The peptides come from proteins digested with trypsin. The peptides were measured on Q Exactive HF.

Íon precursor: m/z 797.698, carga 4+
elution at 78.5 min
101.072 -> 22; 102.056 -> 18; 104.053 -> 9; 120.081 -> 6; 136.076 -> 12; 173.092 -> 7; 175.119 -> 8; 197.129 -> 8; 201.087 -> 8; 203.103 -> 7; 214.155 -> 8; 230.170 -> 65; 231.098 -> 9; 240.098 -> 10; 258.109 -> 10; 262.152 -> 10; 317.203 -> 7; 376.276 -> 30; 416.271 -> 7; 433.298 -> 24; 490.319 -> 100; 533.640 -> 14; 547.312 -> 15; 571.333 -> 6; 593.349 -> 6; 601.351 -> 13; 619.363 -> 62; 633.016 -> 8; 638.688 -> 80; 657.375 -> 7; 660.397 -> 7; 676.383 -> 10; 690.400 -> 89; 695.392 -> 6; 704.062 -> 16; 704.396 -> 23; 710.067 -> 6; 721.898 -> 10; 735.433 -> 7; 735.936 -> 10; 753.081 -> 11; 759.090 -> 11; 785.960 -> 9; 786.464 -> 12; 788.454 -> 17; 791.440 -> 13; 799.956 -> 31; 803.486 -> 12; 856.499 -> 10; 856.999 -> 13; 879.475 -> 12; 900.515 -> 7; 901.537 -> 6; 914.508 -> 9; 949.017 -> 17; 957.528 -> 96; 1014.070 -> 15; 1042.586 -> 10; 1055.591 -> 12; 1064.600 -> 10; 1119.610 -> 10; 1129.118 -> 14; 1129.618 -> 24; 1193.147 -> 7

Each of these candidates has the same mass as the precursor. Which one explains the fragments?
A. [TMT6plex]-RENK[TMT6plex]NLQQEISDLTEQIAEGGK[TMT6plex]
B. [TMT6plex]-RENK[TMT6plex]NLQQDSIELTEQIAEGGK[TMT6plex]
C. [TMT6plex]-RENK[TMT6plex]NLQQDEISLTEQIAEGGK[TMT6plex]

Option A, [TMT6plex]-RENK[TMT6plex]NLQQEISDLTEQIAEGGK[TMT6plex]. For the b and y ions, the match counts are 20 for A, 16 for B and 16 for C.

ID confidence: secure
Assignments: [(490.319, "y3"), (957.528, "b12++"), (690.400, "y5"), (638.688, "b12+++"), (230.170, "tag ion"), (619.363, "y4"), (799.956, "b9++"), (376.276, "y1"), (433.298, "y2"), (1129.618, "b15++ isotope"), (101.072, "Imm-Q"), (102.056, "Imm-E"), (949.017, "b12-NH3++"), (1014.070, "b13++"), (1129.118, "b15++"), (533.640, "b9+++"), (856.999, "b10++ isotope"), (601.351, "y4-H2O"), (791.440, "b9-NH3++"), (803.486, "y6"), (1055.591, "b14-H2O++"), (786.464, "y6-NH3"), (753.081, "b15+++"), (735.936, "b8++ isotope"), (676.383, "b13+++"), (240.098, "internal QE-H2O"), (258.109, "internal QE"), (856.499, "b10++"), (1064.600, "b14++"), (231.098, "internal TE"), (914.508, "y7-NH3"), (201.087, "internal AE"), (735.433, "b8++"), (173.092, "internal AE-CO"), (203.103, "internal TE-CO"), (416.271, "y2-NH3"), (1193.147, "b16++"), (710.067, "b14+++"), (571.333, "b10+++")]